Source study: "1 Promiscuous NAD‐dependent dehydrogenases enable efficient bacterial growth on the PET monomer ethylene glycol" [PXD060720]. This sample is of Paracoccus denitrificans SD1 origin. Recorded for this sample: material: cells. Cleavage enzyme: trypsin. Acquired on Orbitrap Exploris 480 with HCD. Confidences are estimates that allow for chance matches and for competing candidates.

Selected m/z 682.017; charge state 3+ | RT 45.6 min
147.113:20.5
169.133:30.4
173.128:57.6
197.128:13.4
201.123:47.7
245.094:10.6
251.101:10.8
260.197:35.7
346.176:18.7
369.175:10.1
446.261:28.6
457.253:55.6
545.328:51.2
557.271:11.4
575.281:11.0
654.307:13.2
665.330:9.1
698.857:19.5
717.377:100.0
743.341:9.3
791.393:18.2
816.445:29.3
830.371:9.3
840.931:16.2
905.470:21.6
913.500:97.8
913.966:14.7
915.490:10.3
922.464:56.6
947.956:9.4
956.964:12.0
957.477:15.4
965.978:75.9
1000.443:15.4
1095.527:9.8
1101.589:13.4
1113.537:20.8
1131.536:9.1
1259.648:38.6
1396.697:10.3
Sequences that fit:
1) ISYVNAHGTSTPVGDVGEIK (confidence 0.99)
Calculated monoisotopic mass: 2043.0273 Da; Backbone bonds with an ion: 13 of 19; From protein: 3-oxoacyl-[acyl-carrier-protein] synthase 1 (Pden_1650, A1B2K3); Residues: 293-312; Protein's organism: Paracoccus denitrificans; Order not shown by the fragments: N5-A6, G8-T11, G14-D15, G17-E18
Peak annotations:
147.113:20.5 <y_1+>
169.133:30.4 <internal PV-CO>
173.128:57.6 <a_2+>
197.128:13.4 <internal PV>
201.123:47.7 <b_2+>
245.094:10.6 <?>
251.101:10.8 <internal SY>
260.197:35.7 <y_2+>
346.176:18.7 <b_3-H2O+>
369.175:10.1 <internal PVGD>
446.261:28.6 <y_4+>
457.253:55.6 <y_9++>
545.328:51.2 <y_5+>
557.271:11.4 <b_11-H2O++>
575.281:11.0 <?>
654.307:13.2 <?>
665.330:9.1 <?>
698.857:19.5 <y_14++>
717.377:100.0 <y_7+>
743.341:9.3 <?>
791.393:18.2 <y_16++>
816.445:29.3 <y_8+>
830.371:9.3 <?>
840.931:16.2 <y_17++>
905.470:21.6 <?>
913.500:97.8 <y_9+>
913.966:14.7 <?>
915.490:10.3 <?>
922.464:56.6 <y_18++>
947.956:9.4 <?>
956.964:12.0 <y_19-H2O++>
957.477:15.4 <?>
965.978:75.9 <y_19++>
1000.443:15.4 <?>
1095.527:9.8 <?>
1101.589:13.4 <?>
1113.537:20.8 <b_11-H2O+>
1131.536:9.1 <b_11+>
1259.648:38.6 <y_13+>
1396.697:10.3 <y_14+>